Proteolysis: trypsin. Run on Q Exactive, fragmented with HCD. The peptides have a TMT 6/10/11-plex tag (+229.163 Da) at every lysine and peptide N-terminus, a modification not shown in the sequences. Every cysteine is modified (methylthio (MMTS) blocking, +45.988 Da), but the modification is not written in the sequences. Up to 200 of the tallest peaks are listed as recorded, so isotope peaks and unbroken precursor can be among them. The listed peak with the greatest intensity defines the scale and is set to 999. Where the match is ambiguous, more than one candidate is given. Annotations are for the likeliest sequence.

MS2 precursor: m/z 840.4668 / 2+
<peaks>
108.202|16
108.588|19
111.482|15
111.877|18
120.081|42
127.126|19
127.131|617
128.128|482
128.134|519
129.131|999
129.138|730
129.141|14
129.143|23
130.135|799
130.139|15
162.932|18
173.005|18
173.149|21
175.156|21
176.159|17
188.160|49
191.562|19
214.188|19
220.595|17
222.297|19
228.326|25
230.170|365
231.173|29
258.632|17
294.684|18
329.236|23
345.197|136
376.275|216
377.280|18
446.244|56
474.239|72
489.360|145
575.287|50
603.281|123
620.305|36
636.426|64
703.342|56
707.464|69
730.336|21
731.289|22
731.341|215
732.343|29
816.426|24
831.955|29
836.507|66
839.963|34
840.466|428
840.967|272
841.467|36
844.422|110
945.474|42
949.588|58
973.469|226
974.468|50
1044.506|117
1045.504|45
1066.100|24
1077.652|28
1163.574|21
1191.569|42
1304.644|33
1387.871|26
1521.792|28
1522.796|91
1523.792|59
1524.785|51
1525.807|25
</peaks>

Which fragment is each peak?
376.28: y1
489.36: y2
636.43: y3
707.46: y4
836.51: y5
949.59: y6
1077.65: y7
345.20: b1
474.24: b2
603.28: b3
731.34: b4
844.42: b5
973.47: b6
1044.51: b7
1191.57: b8
1304.64: b9
446.24: a2
575.29: a3
703.34: a4
816.43: a5
945.47: a6
1163.57: a8
831.96: p-NH3 2+
840.47: p 2+
120.08: F immonium
230.17: tag ion
127.13: tag reporter
127.13: tag reporter
128.13: tag reporter
128.13: tag reporter
129.13: tag reporter
129.14: tag reporter
129.14: tag reporter
129.14: tag reporter
130.14: tag reporter
130.14: tag reporter
231.17: tag ion 13C
377.28: y1 13C
732.34: b4 13C
840.97: p 2+ 13C
841.47: p 2+ 13C2
974.47: b6 13C
1045.50: b7 13C

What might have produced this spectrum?
DEEQLEAFLK, 99%

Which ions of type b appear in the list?
b1, b2, b3, b4, b5, b6, b7, b8 and b9.

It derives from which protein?
Thioredoxin, mitochondrial (TXN2, A0A5F9CSB9), residues 153 to 162.

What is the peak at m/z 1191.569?
m/z 1191.569 is labelled b8, which refers to the first 8 residues (DEEQLEAF), charge 1+.

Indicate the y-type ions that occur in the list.
y1, y2, y3, y4, y5, y6 and y7.